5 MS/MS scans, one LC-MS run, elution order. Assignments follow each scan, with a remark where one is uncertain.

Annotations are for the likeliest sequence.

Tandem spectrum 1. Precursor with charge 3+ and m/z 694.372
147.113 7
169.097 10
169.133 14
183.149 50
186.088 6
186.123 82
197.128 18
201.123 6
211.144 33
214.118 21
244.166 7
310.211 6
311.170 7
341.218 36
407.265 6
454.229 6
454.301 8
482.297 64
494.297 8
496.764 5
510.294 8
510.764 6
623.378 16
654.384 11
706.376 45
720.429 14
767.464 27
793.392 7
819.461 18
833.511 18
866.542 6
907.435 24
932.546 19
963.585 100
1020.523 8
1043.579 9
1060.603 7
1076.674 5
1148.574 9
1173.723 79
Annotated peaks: 147.113 = y1 +K, 494.297 = y4 +FSL, 706.376 = y6 +PD, 819.461 = y7 +I, 932.546 = y8 +I, 1060.603 = y9 +Q, 186.088 = b2 +AN, 793.392 = b8, 907.435 = b9 +N, 1020.523 = b10 +L, 510.764 = b10++, 1148.574 = b11 +Q, 1043.579 = y9-NH3
Top candidate: ANALHATNNLQIIPDFSLK at M+1
Certainty: 80%
Other candidates: ANALHATNNLQ(deam)IIPDFSLK (10%)
Protein's organism: Homo sapiens

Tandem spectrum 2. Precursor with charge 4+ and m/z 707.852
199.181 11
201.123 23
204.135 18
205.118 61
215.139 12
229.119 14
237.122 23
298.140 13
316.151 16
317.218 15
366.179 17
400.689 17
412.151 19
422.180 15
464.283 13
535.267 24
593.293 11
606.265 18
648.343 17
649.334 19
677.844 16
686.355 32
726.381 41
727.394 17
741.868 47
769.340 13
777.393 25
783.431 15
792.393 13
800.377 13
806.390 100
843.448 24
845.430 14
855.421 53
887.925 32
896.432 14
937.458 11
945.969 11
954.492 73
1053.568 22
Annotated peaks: 204.135 = y2 +GK, 317.218 = y3 +L, 464.283 = y4 +F, 726.381 = y6 +FD, 855.421 = y7 +E, 954.492 = y8 +V, 1053.568 = y9 +V, 229.119 = b2 +VE, 366.179 = b3 +H, 593.293 = b5 +IN, 843.448 = b7 +LH, 535.267 = b9++ +PE, 649.334 = b11++ +LD, 677.844 = b12++ +G, 741.868 = b13++ +Q, 806.390 = b14++ +E, 887.925 = b15++ +Y, 937.458 = b16++ +V, 201.123 = a2
Top candidate: VEHINLHPELDGQEYVVEFDFLGK at M+1
Certainty: 90%
Modified residues: none | Calculated monoisotopic mass: 2826.3865 Da | Protein's organism: Homo sapiens | Order not fixed by the main ion series: V1-E2, I4-N5, L6-H7, P8-E9, L10-D11, F19-D20, G23-K24

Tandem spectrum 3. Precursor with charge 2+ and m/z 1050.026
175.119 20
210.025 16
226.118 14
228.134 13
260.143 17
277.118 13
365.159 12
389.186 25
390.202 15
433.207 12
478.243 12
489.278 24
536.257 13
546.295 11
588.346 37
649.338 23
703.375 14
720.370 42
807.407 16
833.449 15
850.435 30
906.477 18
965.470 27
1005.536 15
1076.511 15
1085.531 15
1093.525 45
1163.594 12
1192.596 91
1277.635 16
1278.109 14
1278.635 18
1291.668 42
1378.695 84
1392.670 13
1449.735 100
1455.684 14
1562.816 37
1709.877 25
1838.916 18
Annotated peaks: 175.119 = y1 +R, 489.278 = y4 +SLN, 588.346 = y5 +V, 703.375 = y6 +D, 850.435 = y7 +F, 965.470 = y8 +D, 1093.525 = y9 +Q, 1192.596 = y10 +V, 1291.668 = y11 +V, 1378.695 = y12 +S, 1449.735 = y13 +A, 1562.816 = y14 +L, 1709.877 = y15 +F, 1838.916 = y16 +E, 260.143 = b2 +MK, 389.186 = b3 +E, 536.257 = b4 +F, 649.338 = b5 +L, 720.370 = b6 +A, 807.407 = b7 +S, 906.477 = b8 +V, 1005.536 = b9 +V, 228.134 = internal VQ, 277.118 = internal EF, 390.202 = internal EFL
Top candidate: MKEFLASVVQDFDVSLNR at M+1
Certainty: 90%
Modified residues: none | Calculated monoisotopic mass: 2097.0565 Da | Protein's organism: Homo sapiens | Order not fixed by the main ion series: M1-K2, S15-N17

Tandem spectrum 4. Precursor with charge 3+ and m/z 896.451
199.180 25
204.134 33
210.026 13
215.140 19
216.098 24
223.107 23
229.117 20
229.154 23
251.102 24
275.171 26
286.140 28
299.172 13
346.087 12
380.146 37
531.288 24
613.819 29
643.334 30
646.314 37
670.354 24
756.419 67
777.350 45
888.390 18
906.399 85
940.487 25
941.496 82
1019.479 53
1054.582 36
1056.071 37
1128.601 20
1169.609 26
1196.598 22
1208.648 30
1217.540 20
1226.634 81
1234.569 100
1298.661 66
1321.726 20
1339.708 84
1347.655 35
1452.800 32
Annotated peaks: 204.134 = y2 +GK, 275.171 = y3 +A, 531.288 = y5 +QQ, 646.314 = y6 +D, 777.350 = y7 +M, 906.399 = y8 +E, 1019.479 = y9 +L, 1234.569 = y11 +SQ, 1347.655 = y12 +I, 643.334 = b5, 756.419 = b6 +I, 941.496 = b8 +GQ, 1054.582 = b9 +I, 1169.609 = b10 +D, 1226.634 = b11 +G, 613.819 = b11++, 1339.708 = b12 +L, 670.354 = b12++, 1452.800 = b13 +I, 888.390 = y8-H2O, 1217.540 = y11-NH3, 216.098 = internal SQ, 229.117 = internal ID, 286.140 = internal IDG, 299.172 = internal IGQ
Top candidate: RVQQMIGQIDGLISQLEMDQQAGK at M+1
Certainty: 90%
Modified residues: none | Calculated monoisotopic mass: 2685.3578 Da | Protein's organism: Homo sapiens | Order not fixed by the main ion series: R1-M5, G7-Q8, S14-Q15, G23-K24

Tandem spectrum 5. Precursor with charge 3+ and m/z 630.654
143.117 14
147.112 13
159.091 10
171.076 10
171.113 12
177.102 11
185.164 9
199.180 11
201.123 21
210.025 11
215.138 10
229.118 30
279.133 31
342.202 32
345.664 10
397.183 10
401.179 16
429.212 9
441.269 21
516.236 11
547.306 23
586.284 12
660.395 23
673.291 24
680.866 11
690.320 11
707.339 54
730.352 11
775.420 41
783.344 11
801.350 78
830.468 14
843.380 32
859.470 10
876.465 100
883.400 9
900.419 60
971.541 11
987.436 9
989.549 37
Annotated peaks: 147.112 = y1 +K, 547.306 = y5, 660.395 = y6 +I, 775.420 = y7 +D, 876.465 = y8 +T, 989.549 = y9 +L, 397.183 = b4, 673.291 = b6 +FE, 801.350 = b7 +Q, 401.179 = b7++, 900.419 = b8 +V, 971.541 = y9-H2O, 783.344 = b7-H2O, 883.400 = b8-NH3, 201.123 = internal DI-CO, 215.138 = internal LT, 229.118 = internal DI
Top candidate: TAHSFEQVLTDITDAIK at M+1
Certainty: 90%
Modified residues: none | Calculated monoisotopic mass: 1887.9578 Da | Protein's organism: Homo sapiens | Order not fixed by the main ion series: T1-S4, F5-E6, T13-I16

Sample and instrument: The sample was sourced from Homo sapiens. Conditions of this sample: material: lung tissue; clinical group: lung adenocarcinoma tumor; method: nanoLC-MS/MS, Q Exactive Plus, data-dependent, label-free. enzyme=trypsin. Method used for fragmentation: HCD.